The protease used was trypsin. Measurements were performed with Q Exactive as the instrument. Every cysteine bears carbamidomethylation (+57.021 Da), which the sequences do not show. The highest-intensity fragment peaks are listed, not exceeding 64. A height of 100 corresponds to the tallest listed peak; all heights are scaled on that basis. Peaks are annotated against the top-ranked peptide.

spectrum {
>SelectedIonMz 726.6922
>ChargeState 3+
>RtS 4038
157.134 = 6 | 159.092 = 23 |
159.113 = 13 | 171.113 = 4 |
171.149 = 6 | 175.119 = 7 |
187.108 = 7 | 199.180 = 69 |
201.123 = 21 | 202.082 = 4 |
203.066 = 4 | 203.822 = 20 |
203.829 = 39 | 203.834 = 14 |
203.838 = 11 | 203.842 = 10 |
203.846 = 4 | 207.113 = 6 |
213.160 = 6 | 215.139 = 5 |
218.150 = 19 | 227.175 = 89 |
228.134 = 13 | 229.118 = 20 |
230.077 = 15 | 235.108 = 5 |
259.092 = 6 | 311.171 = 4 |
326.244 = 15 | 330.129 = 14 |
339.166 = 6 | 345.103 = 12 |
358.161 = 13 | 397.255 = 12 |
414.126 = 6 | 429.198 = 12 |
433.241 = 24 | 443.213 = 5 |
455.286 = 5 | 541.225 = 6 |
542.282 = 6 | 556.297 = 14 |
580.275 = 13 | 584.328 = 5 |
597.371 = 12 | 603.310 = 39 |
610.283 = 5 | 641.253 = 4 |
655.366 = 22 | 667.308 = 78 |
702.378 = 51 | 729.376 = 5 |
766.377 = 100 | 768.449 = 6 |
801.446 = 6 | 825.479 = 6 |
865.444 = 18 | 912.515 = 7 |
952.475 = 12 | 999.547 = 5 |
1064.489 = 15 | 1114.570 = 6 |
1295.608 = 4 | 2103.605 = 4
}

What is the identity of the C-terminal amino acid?
Lysine, K.

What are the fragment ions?
- 766.377: y_7
- 227.175: b_2
- 667.308: y_6
- 199.180: a_2
- 702.378: y_7-CH4SO
- 603.310: y_6-CH4SO
- 433.241: y_4
- 655.366: b_6
- 201.123: y_2-NH3
- 229.118: int. VE
- 218.150: y_2
- 865.444: y_8
- 326.244: b_3
- 230.077: int. ND
- 330.129: int. EEA
- 159.113: int. SV-CO
- 228.134: int. IN
- 580.275: y_5
- 358.161: int. VEE
- 952.475: y_9
- 429.198: int. VEEA
- 345.103: int. NDD
- 187.108: int. SV
- 259.092: int. EE
- 801.446: y_8-CH4SO
- 213.160: int. LV
- 768.449: b_7
- 455.286: b_4
- 584.328: b_5
- 443.213: int. EEAI
- 1295.608: b_12-H2O
- 202.082: int. NS

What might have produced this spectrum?
  LLVEEAINDDNSVVSM(+15.99)SQAK, 0.99